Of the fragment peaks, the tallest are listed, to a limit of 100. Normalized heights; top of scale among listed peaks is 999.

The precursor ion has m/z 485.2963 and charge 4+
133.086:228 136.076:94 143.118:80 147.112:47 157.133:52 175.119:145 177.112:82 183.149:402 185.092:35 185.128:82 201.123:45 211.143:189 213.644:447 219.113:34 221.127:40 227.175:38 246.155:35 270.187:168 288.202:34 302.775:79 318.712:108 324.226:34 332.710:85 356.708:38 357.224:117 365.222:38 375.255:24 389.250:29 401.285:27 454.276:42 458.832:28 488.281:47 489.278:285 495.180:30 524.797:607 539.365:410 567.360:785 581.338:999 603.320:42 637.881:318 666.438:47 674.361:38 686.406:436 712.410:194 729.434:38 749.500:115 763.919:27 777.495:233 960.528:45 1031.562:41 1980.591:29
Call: LRSPLPLLAFTPLRSTR (prob. 99%)
Chemical formula: C89H152N26O22
Monoisotopic mass: 1937.1575 Da
Bonds covered: 9 of 16
Precursor neutral mass: 1937.156 Da
Residues whose order the peaks leave open: L1-S3, F10-T11, P12-T16
Assigned peaks: internal LA-CO at 157.133 | y1 at 175.119 | internal PL-CO at 183.149 | internal SP at 185.092 | internal LA at 185.128 | internal PL at 211.143 | internal AF at 219.113 | internal LL at 227.175 | internal LPL at 324.226 | b6++ at 332.710 | y6-NH3++ at 356.708 | b3 at 357.224 | y6++ at 365.222 | b7++ at 389.250 | b4 at 454.276 | y8++ at 489.278 | y9++ at 524.797 | a5 at 539.365 | b5 at 567.360 | y10++ at 581.338 | y11++ at 637.881 | y12++ at 686.406 | y6-NH3 at 712.410 | y6 at 729.434 | a7 at 749.500 | b7 at 777.495 | y8-NH3 at 960.528 | y9-NH3 at 1031.562

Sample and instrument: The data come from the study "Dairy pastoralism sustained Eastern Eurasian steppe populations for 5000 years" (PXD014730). Recorded for this sample: organism: Homo sapiens (ancient); material: dental calculus; extract: demineralized, SP3 protein extraction. The digestion used trypsin. For these measurements the instrument was Q Exactive.